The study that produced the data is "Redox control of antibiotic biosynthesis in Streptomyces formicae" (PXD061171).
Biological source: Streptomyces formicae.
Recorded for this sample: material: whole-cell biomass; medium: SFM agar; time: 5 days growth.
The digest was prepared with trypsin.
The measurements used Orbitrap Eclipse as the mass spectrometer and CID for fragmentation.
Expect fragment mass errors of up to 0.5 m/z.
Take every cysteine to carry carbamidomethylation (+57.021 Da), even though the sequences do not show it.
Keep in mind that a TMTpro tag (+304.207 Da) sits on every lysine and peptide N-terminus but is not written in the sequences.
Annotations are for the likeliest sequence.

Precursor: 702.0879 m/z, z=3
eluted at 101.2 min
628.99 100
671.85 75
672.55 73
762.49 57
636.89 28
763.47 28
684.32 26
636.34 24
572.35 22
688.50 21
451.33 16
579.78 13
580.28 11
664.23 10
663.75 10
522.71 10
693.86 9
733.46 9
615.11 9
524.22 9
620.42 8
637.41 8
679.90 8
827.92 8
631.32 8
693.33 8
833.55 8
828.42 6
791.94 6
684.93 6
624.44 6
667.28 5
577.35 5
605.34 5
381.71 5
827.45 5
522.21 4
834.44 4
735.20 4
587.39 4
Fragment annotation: y(1) +K (451.33) | y(4) +PDV (762.49) | y(4) 2+ (381.71) | y(5) +A (833.55) | b(9) 2+ (579.78) | b(10) 2+ +L (636.34) | b(11) 2+ +A (671.85) | b(14) 2+ +PDV (827.45) | y(4) M+1 (763.47) | y(5) M+1 (834.44)
Match: AAVLALADELAPDVK
Reliability: 0.90
Alternative assignments: none found
Elemental formula: C83[13C]14H164N18[15N]4O28; Calculated mass: 2103.2437 Da; Precursor mass error: -0.8 ppm; Intensity explained: 34%; Bond coverage: 4 of 14; Order not shown by the fragments: A1-E9, P12-V14